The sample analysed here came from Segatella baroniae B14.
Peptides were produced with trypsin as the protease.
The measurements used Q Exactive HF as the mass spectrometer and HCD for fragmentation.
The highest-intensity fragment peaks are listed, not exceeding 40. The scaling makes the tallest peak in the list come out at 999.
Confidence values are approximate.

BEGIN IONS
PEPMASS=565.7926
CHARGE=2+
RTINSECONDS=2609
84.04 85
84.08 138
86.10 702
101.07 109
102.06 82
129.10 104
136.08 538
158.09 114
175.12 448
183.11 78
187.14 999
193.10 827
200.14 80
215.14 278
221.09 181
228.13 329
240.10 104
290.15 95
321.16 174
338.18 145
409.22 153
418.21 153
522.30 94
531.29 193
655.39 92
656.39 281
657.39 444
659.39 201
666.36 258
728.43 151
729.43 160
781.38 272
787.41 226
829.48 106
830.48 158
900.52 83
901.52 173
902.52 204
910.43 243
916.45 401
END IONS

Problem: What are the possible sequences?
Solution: {"TLEQQLQDR": "99%"}

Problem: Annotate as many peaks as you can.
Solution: 84.04 -> E-H2O immonium | 86.10 -> L/I immonium | 101.07 -> Q immonium | 102.06 -> E immonium | 158.09 -> y1-NH3 | 175.12 -> y1 | 187.14 -> a2 | 215.14 -> b2 | 290.15 -> y2 | 418.21 -> y3 | 531.29 -> y4 | 787.41 -> y6 | 916.45 -> y7

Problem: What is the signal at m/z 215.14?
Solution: It is b2 at m/z 215.14: the first 2 residues (TL), charge 1+.